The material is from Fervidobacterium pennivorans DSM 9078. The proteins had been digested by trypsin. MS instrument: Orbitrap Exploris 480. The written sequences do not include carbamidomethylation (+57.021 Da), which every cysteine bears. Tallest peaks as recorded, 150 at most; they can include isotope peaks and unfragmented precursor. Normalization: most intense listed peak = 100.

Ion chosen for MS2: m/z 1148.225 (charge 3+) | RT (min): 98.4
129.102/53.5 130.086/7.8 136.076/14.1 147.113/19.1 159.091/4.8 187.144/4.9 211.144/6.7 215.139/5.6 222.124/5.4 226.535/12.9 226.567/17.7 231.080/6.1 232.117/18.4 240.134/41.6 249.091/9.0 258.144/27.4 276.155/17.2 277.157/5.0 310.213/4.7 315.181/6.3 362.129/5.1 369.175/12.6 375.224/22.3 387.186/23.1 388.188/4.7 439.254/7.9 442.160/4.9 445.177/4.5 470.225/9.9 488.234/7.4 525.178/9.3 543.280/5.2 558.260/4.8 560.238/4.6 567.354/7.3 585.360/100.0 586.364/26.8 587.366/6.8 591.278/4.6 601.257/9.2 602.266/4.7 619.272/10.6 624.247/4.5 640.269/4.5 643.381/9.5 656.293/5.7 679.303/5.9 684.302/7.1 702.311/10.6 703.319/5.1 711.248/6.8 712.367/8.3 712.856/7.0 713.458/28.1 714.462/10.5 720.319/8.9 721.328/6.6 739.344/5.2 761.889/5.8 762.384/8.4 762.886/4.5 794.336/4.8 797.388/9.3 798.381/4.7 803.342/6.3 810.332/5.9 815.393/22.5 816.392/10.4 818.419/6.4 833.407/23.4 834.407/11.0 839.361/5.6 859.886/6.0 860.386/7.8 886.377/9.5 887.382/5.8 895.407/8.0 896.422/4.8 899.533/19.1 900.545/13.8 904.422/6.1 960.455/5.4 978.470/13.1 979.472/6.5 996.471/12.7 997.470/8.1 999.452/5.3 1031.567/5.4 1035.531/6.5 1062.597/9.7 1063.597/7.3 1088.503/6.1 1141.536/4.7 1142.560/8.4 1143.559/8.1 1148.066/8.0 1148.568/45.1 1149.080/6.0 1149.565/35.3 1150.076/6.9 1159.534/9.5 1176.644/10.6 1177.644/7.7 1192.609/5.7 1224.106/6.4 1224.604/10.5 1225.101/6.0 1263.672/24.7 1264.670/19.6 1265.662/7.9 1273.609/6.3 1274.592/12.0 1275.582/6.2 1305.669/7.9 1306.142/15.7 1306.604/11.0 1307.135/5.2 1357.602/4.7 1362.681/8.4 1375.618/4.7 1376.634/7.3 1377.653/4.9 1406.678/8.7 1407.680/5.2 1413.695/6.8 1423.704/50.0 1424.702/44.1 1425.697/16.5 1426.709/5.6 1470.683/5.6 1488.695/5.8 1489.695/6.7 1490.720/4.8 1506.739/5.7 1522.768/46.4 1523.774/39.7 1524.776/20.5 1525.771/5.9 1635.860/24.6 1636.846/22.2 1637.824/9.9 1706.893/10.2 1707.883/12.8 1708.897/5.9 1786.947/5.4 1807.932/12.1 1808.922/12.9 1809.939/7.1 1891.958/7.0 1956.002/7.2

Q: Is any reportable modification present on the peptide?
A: Yes, namely oxidation on M13.

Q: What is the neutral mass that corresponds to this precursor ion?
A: A neutral mass of 3441.653 Da follows from (m/z − 1.00728) × 3.

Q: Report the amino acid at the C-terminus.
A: Lysine, i.e. K.

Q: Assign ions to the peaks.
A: 147.113 -> y1 +K, 276.155 -> y2 +E, 375.224 -> y3 +V, 585.360 -> y5 +PI, 713.458 -> y6 +K, 899.533 -> y7 +W, 1062.597 -> y8 +Y, 1176.644 -> y9 +N, 1263.672 -> y10 +S, 1423.704 -> y11 +C, 1522.768 -> y12 +V, 761.889 -> y12^2, 1635.860 -> y13 +I, 1706.893 -> y14 +A, 1807.932 -> y15 +T, 1142.560 -> y19^2, 1224.106 -> y20^2 +Y, 258.144 -> b2 +EK, 387.186 -> b3 +E, 488.234 -> b4 +T, 619.272 -> b5 +M, 720.319 -> b6 +T, 833.407 -> b7 +I, 996.471 -> b8 +Y, 1159.534 -> b9 +Y, 1375.618 -> b11 +DT, 1488.695 -> b12 +L, 129.102 -> y1-18, 130.086 -> y1-17, 567.354 -> y5-18, 1406.678 -> y11-17, 240.134 -> b2-18, 369.175 -> b3-18, 470.225 -> b4-18, 702.311 -> b6-18, 815.393 -> b7-18, 978.470 -> b8-18, 1357.602 -> b11-18, 679.303 -> b11-18^2, 1470.683 -> b12-18, 859.886 -> b14-18^2, 860.386 -> b14-17^2, 895.407 -> b15-18^2, 591.278 -> a5, 187.144 -> int. TI-28, 211.144 -> int. PI, 215.139 -> int. TI, 231.080 -> int. M(+15.99)T-18, 249.091 -> int. M(+15.99)T, 277.157 -> int. IY, 310.213 -> int. PIV, 315.181 -> int. WK, 439.254 -> int. PIVE, 442.160 -> int. YYD, 525.178 -> int. CSNY, 136.076 -> immonium Y, 159.091 -> immonium W, 388.188 -> b3+i, 586.364 -> y5+i, 587.366 -> y5+2i, 703.319 -> b6-18+i, 714.462 -> y6+i, 721.328 -> b6+i, 762.384 -> y12^2+i, 762.886 -> y12^2+2i, 816.392 -> b7-18+i, 834.407 -> b7+i, 900.545 -> y7+i, 979.472 -> b8-18+i, 997.470 -> b8+i, 1063.597 -> y8+i, 1177.644 -> y9+i, 1224.604 -> y20^2+i, 1225.101 -> y20^2+2i, 1264.670 -> y10+i, 1407.680 -> y11-17+i, 1424.702 -> y11+i, 1425.697 -> y11+2i, 1426.709 -> y11+3i, 1489.695 -> b12+i, 1523.774 -> y12+i, 1524.776 -> y12+2i, 1525.771 -> y12+3i, 1707.883 -> y14+i, 1708.897 -> y14+2i, 1808.922 -> y15+i, 1809.939 -> y15+2i

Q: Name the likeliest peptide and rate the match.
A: EKETMTIYYDTLM(+15.99)TAIVCSNYWKPIVEK, probability 99%

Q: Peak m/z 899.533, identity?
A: m/z: 899.533 | Ion: y7 | Description: the last 7 residues (WKPIVEK), charge 1+

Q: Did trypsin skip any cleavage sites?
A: 1 (after K2).

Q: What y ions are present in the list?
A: y1, y2, y3, y5, y6, y7, y8, y9, y10, y11, y12, y13, y14, y15, y19 and y20.

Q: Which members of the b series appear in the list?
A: b2, b3, b4, b5, b6, b7, b8, b9, b11 and b12.